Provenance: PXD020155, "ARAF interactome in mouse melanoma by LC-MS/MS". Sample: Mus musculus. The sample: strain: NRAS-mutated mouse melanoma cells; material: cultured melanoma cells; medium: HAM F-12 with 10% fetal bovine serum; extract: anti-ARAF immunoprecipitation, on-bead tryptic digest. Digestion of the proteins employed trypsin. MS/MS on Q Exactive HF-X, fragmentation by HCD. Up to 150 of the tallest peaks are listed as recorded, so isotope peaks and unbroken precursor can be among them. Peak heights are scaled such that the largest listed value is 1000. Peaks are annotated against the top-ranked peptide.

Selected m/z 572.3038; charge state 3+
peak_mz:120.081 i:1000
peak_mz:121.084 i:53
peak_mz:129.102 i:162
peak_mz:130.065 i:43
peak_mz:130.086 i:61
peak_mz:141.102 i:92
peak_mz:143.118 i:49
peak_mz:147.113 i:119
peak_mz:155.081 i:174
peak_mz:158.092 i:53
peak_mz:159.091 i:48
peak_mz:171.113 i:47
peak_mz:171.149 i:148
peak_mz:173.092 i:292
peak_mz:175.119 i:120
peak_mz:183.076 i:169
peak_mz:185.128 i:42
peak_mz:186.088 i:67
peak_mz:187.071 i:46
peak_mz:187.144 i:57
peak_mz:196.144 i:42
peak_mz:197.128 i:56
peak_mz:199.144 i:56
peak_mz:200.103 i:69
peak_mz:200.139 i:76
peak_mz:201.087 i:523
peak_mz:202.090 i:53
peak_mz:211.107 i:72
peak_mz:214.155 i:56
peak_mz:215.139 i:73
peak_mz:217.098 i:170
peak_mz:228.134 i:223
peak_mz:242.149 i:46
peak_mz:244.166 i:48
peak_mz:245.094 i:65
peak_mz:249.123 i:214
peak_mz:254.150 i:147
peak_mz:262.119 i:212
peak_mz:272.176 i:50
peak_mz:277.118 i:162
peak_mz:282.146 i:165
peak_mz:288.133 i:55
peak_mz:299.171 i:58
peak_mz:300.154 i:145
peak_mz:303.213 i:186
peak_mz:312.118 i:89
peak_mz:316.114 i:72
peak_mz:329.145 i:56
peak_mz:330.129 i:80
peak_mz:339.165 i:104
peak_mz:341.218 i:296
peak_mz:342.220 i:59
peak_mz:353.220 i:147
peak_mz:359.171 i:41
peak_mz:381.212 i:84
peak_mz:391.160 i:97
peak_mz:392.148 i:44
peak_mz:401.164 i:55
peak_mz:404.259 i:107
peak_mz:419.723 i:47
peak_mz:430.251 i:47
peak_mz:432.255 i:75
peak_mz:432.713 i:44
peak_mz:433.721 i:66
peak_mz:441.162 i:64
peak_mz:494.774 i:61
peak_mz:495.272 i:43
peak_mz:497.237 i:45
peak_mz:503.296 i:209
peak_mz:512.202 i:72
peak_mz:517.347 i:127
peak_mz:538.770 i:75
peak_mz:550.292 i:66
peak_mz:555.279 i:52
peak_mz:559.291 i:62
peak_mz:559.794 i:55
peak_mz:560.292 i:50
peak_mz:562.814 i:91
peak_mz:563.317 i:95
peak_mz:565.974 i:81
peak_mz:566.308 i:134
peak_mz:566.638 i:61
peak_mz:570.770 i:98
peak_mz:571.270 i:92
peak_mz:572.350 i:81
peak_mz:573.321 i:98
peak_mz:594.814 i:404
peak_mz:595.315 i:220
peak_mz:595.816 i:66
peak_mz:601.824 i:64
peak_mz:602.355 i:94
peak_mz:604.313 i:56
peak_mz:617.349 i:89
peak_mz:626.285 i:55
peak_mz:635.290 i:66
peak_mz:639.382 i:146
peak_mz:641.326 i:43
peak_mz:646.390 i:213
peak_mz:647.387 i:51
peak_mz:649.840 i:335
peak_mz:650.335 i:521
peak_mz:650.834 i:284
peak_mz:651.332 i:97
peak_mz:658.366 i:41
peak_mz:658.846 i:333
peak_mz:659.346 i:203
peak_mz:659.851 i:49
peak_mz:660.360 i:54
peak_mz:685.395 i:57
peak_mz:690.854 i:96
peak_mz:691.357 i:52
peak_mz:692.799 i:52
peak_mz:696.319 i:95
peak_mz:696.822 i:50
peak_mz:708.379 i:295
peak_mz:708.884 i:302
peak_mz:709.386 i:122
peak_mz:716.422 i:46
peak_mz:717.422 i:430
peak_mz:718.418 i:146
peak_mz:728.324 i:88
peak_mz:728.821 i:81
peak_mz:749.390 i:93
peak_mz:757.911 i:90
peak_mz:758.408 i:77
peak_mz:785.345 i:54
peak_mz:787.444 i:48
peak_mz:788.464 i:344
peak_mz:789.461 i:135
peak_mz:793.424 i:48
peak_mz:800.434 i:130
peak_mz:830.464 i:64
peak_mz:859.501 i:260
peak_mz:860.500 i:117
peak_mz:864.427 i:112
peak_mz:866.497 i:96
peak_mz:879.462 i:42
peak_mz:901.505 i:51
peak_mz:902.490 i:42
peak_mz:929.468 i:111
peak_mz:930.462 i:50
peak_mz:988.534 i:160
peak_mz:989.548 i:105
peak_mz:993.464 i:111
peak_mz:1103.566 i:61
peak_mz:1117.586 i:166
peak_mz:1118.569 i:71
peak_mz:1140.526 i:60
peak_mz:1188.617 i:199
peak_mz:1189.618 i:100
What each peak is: 201.087 [b2]; 650.335 [y12-NH3^2]; 717.422 [y6]; 594.814 [y11^2]; 788.464 [y7]; 649.840 [y12-H2O^2]; 658.846 [y12^2]; 708.884 [y13^2 13C]; 708.379 [y13^2]; 173.092 [a2]; 650.834 [y12-NH3^2 13C]; 859.501 [y8]; 228.134 [int. VQ]; 595.315 [y11^2 13C]; 646.390 [y5]; 659.346 [y12^2 13C]; 1188.617 [y11]; 303.213 [y2]; 183.076 [b2-H2O]; 1117.586 [y10]; 282.146 [b3-H2O]; 129.102 [y1-H2O]; 988.534 [y9]; 171.149 [int. VV-CO]; 300.154 [b3]; 789.461 [y7 13C]; 566.308 [prec-H2O^3]; 517.347 [y4]; 709.386 [y13^2 13C2]; 147.113 [y1]; 860.500 [y8 13C]; 404.259 [y3]; 1189.618 [y11 13C]; 651.332 [y12-NH3^2 13C2]; 749.390 [y14-NH3^2]; 757.911 [y14^2]; 312.118 [int. AEE-H2O]; 381.212 [b4-H2O]; 330.129 [int. AEE]; 758.408 [y14^2 13C]; 200.139 [int. VQ-CO]; 215.139 [int. IT]; 200.103 [int. QA]; 550.292 [y10-H2O^2]; 595.816 [y11^2 13C2]; 559.291 [y10^2]; 494.774 [y9^2]; 130.086 [y1-NH3]; 566.638 [prec-H2O^3 13C]; 299.171 [int. VQA]; 187.144 [int. IT-CO]; 199.144 [int. VV]; 197.128 [int. IT-H2O]; 329.145 [int. QAE]; 559.794 [y10^2 13C]; 401.164 [int. AEEA]; 202.090 [b2 13C]; 647.387 [y5 13C]; 560.292 [y10^2 13C2]; 143.118 [int. AV-CO]; 659.851 [y12^2 13C2]; 793.424 [y15^2]; 171.113 [int. AV]; 430.251 [y8^2]; 495.272 [y9^2 13C]
Best match: EAVVQAEEAAAEITRK
Match confidence: confident
Also possible: n/a
Mods: none; Theoretical neutral mass: 1713.8897 Da; Cleavages seen: 15 of 15; Organism: Mus musculus
Apparently also in the isolation window: FNADEFEDM(+15.99)VAEKR (3+, m/z 572.92): 175.119 [y1]; 262.119 [b2]; 432.255 [y3]; 503.296 [y4]; 864.427 [y7]; 993.464 [y8]